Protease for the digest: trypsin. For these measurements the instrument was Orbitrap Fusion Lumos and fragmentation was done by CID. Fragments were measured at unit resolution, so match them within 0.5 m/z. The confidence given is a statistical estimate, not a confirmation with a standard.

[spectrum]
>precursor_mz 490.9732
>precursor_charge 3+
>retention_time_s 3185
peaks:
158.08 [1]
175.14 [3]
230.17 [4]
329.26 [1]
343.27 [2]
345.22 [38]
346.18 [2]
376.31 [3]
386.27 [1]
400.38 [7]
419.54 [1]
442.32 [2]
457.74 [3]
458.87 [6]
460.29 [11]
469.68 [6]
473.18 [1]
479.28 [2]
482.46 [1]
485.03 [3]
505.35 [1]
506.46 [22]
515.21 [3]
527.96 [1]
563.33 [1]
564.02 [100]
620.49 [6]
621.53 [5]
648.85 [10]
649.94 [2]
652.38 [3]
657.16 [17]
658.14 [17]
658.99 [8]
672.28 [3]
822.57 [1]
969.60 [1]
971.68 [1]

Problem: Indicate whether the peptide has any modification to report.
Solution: Yes, the peptide is modified: a TMT 6/10/11-plex tag on the N-terminus and a TMT 6/10/11-plex tag on K3.

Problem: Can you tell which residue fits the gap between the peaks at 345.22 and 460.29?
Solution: The match is aspartate (D): gap 115.07, residue mass 115.03.

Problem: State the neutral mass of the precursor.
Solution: 1469.898 Da, i.e. (m/z − 1.00728) × 3.

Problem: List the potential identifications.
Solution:
1) (tmt)-LVK(tmt)PDDIGR [99%]

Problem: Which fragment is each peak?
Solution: 175.14 y_1, 345.22 y_3, 460.29 y_4, 672.28 y_6, 515.21 y_7^2, 343.27 b_1, 400.38 b_3^2, 564.02 b_6^2, 620.49 b_7^2, 648.85 b_8^2, 506.46 b_5^2 or y_7-18^2, 485.03 parent-18^3

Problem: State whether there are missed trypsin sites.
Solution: Zero.

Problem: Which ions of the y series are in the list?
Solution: y1, y3, y4, y6 and y7.

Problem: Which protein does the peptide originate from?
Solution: F-box only protein 5 (FBXO5, Q9UKT4), residues 62 to 70.

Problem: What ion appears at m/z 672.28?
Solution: m/z 672.28, ion y_6, the last 6 residues (PDDIGR), charge 1+.